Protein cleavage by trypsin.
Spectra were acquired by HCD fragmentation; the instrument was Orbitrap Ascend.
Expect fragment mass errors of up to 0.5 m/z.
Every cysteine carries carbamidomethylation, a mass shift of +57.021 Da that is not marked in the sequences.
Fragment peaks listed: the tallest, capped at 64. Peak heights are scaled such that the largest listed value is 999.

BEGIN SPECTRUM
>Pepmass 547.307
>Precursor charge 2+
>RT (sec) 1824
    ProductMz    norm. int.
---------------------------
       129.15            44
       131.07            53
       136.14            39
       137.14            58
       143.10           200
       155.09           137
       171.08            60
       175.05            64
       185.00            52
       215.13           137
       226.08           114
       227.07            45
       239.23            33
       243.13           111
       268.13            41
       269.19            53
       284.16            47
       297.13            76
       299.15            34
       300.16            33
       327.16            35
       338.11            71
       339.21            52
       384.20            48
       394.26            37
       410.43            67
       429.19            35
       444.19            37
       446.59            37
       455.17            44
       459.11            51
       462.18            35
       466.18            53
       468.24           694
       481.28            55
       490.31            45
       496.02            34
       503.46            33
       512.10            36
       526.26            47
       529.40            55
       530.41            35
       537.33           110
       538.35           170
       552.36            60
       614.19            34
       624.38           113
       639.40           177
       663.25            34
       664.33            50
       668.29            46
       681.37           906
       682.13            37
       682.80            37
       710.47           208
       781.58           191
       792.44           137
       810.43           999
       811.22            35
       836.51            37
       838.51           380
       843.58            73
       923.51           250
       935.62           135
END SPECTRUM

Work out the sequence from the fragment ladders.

The precursor, m/z 547.307 with charge state 2+, has neutral mass 1092.599 Da.

y ions, from the C-terminus, starting at water plus a proton (19.018):
y ion 155.09: +136.07 = an unresolved gap
y ion 410.43: +255.34 = a gap that could be R + V
y ion 481.28: +70.85 = A
y ion 552.36: +71.08 = A
y ion 639.40: +87.04 = S
y ion 710.47: +71.07 = A
y ion 781.58: +71.11 = A
y ion 838.51: +56.93 = G
y ion 935.62: +97.11 = P
Remainder from the last y ion to MH+: 157.99 = a gap that could be A + S, or G + T

In the b series, reading runs from the N-terminus and begins at a proton (1.007):
b ion 384.20: +383.19 = an unresolved gap
b ion 455.17: +70.97 = A

Sequence with mass gaps: [157.99 Da]PGAASAA[255.34 Da][136.07 Da].

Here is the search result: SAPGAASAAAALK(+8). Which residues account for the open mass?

157.99 Da is SA, whose residues add up to 158.069.
255.34 Da is AAL, whose residues add up to 255.158.
136.07 Da is K(+8), whose residues add up to 136.109.
The whole peptide comes to 1092.602 Da, against 1092.599 measured.

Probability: 0.99
Identified fragments:
155.09 → y1
410.43 → y4
481.28 → y5
552.36 → y6
639.40 → y7
710.47 → y8
781.58 → y9
838.51 → y10
935.62 → y11
468.24 → y11^2
384.20 → b5
455.17 → b6
137.14 → y1-H2O
131.07 → a2
538.35 → precursor-H2O^2